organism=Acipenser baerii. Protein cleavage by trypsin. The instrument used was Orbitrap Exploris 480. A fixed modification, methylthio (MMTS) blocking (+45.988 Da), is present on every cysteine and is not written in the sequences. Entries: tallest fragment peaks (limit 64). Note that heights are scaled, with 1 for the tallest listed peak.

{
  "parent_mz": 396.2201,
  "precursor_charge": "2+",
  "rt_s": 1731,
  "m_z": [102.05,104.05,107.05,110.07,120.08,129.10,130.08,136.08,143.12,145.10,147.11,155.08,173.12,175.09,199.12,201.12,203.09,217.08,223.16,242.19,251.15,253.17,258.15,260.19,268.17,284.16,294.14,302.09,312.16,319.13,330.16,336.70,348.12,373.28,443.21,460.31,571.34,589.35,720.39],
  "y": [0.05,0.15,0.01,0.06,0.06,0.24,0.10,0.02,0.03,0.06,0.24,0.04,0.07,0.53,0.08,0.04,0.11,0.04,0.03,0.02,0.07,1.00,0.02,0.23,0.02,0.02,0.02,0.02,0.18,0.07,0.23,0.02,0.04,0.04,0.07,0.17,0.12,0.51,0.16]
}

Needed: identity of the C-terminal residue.
K = lysine.

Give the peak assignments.
y1 +K 147.11, y2 +I 260.19, y3 +L 373.28, y4 +S 460.31, y5 +E 589.35, y6 +M 720.39, b2 +AM 203.09, y1-H2O 129.10, y2-H2O 242.19, y5-H2O 571.34, a2 175.09, internal SL 201.12, internal ES 217.08, internal MES 348.12, imm. E 102.05

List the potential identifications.
AMESLIK - 99%

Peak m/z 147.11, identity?
Ion y1 is the peak at m/z 147.11: the last residue (K), charge 1+.

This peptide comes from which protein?
Protein S100-A1 (EOD39_20526, A0A444UVB6, Acipenser ruthenus), residues 8 to 14; number of other genes with the same peptide: 1.

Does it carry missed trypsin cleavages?
No missed sites.